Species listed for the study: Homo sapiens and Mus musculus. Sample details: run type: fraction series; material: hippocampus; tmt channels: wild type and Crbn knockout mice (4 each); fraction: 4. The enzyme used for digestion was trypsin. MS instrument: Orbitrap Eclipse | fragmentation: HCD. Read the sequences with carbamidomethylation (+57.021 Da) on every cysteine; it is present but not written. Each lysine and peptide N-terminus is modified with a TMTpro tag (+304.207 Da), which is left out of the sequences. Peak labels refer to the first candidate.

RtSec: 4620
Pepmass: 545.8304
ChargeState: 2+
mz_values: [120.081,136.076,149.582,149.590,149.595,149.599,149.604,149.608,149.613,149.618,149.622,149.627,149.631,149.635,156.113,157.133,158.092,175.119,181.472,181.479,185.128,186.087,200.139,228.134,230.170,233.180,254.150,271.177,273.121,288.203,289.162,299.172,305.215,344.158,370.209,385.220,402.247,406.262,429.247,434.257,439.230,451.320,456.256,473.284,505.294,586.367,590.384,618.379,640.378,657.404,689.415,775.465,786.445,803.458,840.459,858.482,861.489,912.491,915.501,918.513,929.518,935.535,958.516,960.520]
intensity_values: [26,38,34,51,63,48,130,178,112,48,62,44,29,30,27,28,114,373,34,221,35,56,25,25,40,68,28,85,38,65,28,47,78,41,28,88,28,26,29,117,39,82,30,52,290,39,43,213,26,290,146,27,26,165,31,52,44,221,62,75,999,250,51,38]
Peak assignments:
175.119,y1
288.203,y2
402.247,y3
473.284,y4
586.367,y5
657.404,y6
434.257,b1
505.294,b2
618.379,b3
689.415,b4
803.458,b5
158.092,y1-NH3
271.177,y2-NH3
385.220,y3-NH3
456.256,y4-NH3
640.378,y6-NH3
406.262,a1
590.384,a3
775.465,a5
299.172,int. LAN
370.209,int. ALAN
305.215,intact tag
Plausible peptides:
1. EALANLR [tentative, 50%]
2. EAIANLR [tentative, 50%]